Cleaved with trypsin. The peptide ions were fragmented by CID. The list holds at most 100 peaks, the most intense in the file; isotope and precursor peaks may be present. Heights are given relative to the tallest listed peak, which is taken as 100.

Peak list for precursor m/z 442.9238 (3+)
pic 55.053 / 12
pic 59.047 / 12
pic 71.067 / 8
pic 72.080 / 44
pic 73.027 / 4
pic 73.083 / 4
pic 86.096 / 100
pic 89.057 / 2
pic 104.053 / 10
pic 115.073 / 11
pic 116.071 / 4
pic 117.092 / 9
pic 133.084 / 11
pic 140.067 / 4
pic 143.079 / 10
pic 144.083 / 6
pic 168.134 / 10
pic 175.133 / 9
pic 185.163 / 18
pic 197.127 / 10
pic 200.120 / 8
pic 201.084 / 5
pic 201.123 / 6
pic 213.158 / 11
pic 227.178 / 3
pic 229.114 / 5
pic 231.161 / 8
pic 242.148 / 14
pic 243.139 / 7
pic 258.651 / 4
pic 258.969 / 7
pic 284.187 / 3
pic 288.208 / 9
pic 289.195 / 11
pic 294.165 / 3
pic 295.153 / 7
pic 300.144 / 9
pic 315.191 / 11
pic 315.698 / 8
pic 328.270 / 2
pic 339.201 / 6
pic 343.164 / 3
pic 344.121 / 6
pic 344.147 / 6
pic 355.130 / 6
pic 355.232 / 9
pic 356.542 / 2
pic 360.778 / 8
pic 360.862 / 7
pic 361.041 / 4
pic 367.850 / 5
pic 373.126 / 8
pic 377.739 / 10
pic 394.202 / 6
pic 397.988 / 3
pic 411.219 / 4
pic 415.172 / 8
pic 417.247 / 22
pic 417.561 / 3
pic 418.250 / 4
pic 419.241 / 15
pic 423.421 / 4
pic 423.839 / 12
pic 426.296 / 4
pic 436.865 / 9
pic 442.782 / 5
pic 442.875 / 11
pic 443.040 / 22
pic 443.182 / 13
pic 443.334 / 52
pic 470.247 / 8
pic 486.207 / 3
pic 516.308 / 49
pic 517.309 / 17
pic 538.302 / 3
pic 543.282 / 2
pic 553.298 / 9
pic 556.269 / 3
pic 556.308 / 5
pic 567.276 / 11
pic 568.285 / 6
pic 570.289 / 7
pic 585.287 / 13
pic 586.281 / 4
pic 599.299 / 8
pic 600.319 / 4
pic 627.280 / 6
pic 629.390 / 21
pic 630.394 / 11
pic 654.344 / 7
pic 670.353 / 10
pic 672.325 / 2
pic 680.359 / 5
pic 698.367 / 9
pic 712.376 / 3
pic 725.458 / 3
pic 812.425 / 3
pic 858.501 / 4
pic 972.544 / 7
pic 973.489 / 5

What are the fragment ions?
86.096 = imm(L/I), 516.308 = y4+, 72.080 = imm(V), 417.247 = y3+, 629.390 = y5+, 185.163 = internal VL-CO, 517.309 = y4+ isotope, 419.241 = y11+++, 242.148 = b3+, 585.287 = b6+, 213.158 = internal VL, 567.276 = b6-H2O+, 630.394 = y5+ isotope, 143.079 = b2+, 288.208 = y2+, 355.232 = b4+, 698.367 = b7+, 200.120 = y3-H2O++, 972.544 = y8+, 680.359 = b7-H2O+, 73.083 = imm(V) isotope, 418.250 = y3+ isotope, 725.458 = y6-NH3+

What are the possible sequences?
1) AAVLDDILVELR - 0.99